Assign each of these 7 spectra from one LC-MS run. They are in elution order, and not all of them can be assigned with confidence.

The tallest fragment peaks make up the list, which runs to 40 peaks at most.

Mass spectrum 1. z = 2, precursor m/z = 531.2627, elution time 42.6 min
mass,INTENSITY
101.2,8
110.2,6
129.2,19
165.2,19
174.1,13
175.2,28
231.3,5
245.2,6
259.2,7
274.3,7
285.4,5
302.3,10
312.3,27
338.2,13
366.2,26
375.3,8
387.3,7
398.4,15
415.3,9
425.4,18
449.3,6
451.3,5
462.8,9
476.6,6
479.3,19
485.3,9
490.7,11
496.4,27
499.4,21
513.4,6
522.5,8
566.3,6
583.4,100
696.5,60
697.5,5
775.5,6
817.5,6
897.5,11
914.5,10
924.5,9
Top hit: M(ox)W(diox)LSAIHR (confidence 0.90)
Elemental formula: C46H72N14O13S | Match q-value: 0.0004
What each peak is: y5 (583.4), y6 (696.5), y1 (175.2), y2 (312.3), y4 (496.4), b2 (366.2), b3 (479.3), y3 (425.4), a2 (338.2), y7-NH3 (897.5), y7 (914.5), precursor-H2O²⁺ (522.5), b4 (566.3), H immonium (110.2), y6 13C (697.5), a3 (451.3)

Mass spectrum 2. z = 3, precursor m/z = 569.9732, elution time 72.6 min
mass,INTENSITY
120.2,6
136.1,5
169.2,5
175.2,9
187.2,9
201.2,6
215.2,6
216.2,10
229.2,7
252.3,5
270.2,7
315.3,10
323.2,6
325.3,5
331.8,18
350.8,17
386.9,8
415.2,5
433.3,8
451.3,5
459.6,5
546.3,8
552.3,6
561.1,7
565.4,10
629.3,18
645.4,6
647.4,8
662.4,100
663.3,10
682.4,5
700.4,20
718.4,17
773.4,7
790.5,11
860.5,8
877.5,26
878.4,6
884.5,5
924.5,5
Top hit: PATYLTALSQPNLYR (confidence 0.99)
Elemental formula: C78H122N20O23 | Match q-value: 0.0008
What each peak is: y5 (662.4), y7 (877.5), b7-H2O (700.4), b6-H2O or b12²⁺ (629.3), y5²⁺ (331.8), b7-H2O²⁺ (350.8), b7 (718.4), y6 (790.5), y5 13C (663.3), y4 (565.4), y1 (175.2), b6 (647.4), b5 (546.3), b4 (433.3), y7-NH3 (860.5), b3 (270.2), y6-NH3 (773.4), y5-NH3 (645.4), y7 13C (878.4), b2 (169.2), y3 (451.3), b3-H2O (252.3), b4-H2O (415.2), Y immonium (136.1)

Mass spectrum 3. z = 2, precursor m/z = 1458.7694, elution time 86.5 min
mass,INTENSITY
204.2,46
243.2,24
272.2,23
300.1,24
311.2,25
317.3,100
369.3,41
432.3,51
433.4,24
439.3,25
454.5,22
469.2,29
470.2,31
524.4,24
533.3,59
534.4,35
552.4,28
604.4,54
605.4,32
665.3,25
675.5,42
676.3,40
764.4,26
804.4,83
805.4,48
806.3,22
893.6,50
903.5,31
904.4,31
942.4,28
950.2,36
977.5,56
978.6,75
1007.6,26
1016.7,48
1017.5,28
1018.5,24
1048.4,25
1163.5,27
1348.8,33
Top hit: RLVTYQTDANGQPVNQILVEAATDIGK as its M+2 isotope (confidence 0.65); RLVTYQTDAN(deam)GQPVNQILVEAATDIGK as its M+1 isotope (confidence 0.30)
What each peak is, assuming the first: y3 (317.3), y8 (804.4), y5 (533.3), b8 (977.5), y6 (604.4), y4 (432.3), b16²⁺ (893.6), y10 (1016.7), y8 13C (805.4), y2 (204.2), y7 (675.5), b3 (369.3), b17²⁺ (950.2), b4 (470.2), y9 (903.5), y10 13C (1017.5), b9 (1048.4)

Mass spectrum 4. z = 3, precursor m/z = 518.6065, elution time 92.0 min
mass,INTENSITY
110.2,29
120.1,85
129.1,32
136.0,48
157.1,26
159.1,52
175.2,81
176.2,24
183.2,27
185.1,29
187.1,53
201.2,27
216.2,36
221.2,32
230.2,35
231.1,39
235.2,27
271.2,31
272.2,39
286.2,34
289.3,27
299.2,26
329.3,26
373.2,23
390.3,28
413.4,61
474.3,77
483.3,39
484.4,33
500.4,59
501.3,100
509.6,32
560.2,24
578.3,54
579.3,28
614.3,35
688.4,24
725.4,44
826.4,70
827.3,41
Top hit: DAVSQIITFGTMAAK as its M+1 isotope (confidence 0.99)
Elemental formula: C68H113N17O22S | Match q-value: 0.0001
What each peak is: b5 (501.3), F immonium (120.1), y8 (826.4), y6 (578.3), b2 (187.1), a2 (159.1), y7 (725.4), y8 13C (827.3), b6 (614.3), b3 (286.2), y1-H2O (129.1), y3-H2O (271.2), y6 13C (579.3), y3 (289.3), y2-NH3 (201.2), y6-H2O (560.2), b4 (373.2)

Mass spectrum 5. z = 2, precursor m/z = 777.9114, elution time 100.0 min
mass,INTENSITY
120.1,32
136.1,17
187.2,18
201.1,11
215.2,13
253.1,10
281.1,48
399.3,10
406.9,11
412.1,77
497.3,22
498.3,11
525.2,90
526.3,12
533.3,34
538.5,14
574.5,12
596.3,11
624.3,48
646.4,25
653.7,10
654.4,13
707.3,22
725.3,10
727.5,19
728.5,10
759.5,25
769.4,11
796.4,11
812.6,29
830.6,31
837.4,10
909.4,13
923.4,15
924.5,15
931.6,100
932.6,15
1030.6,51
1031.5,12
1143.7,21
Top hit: C(pyrocam)HMLVTALLGTVTR (confidence 0.75)
What each peak is: y9 (931.6), b4 (525.2), b3 (412.1), y10 (1030.6), b5 (624.3), b2 (281.1), y5 (533.3), y8 (830.6), y8-H2O (812.6), y7 (759.5), y6 (646.4), b6-H2O (707.3), a4 (497.3), y11 (1143.7), y9 13C (932.6), b8 (909.4), b4 13C (526.3), y10 13C (1031.5), y8-H2O²⁺ (406.9), a5 (596.3), b7 (796.4), a2 (253.1), b6 (725.3)

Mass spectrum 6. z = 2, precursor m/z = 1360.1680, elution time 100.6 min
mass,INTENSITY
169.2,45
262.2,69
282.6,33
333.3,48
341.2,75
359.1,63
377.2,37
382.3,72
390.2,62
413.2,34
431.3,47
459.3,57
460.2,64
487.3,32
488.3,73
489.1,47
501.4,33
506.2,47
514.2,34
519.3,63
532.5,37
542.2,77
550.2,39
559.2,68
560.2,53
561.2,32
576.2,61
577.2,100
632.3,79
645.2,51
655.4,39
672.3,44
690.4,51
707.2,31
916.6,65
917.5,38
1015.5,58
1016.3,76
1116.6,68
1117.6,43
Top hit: EN(deam)NFALPAVNC(cam)VGTDSINAVLETAAK (confidence 0.60); ENN(deam)FALPAVNC(cam)VGTDSINAVLETAAK (confidence 0.25)
What each peak is, assuming the first: b5 (577.2), y6 (632.3), y11 (1116.6), b5-H2O (559.2), y9 (916.6), y5 (519.3), b3 (359.1), y4 (390.2), y20²⁺ (1015.5), b6 (690.4), b4 (506.2), b6-H2O (672.3), y11 13C (1117.6), y9 13C (917.5)

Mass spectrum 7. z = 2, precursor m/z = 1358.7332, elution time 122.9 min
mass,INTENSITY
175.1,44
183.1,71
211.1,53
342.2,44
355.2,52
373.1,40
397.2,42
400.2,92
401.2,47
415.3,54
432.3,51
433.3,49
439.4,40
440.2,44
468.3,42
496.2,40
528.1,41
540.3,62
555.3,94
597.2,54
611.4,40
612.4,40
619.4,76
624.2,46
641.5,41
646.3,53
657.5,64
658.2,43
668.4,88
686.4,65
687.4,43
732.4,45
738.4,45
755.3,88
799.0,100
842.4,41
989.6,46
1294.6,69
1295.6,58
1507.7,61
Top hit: LSATLEALSPLLPGEYASGIIWAQSK as its M+1 isotope (confidence 0.90)
Elemental formula: C125H199N29O38 | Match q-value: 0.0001
What each peak is: b7-H2O (668.4), y5 (619.4), b2-H2O (183.1), b7 (686.4), b4-H2O (355.2), y9 (989.6), y6 (732.4), b5-H2O (468.3), b4 (373.1)

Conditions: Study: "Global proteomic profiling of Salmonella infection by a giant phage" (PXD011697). Origin (species): Salmonella phage SPN3US. Sample details: material: cells; medium: M9CA medium with glucose. For digestion, trypsin was used. Spectra were acquired on Orbitrap Fusion Lumos. Fragment masses are of low resolution, good to about 0.5 m/z.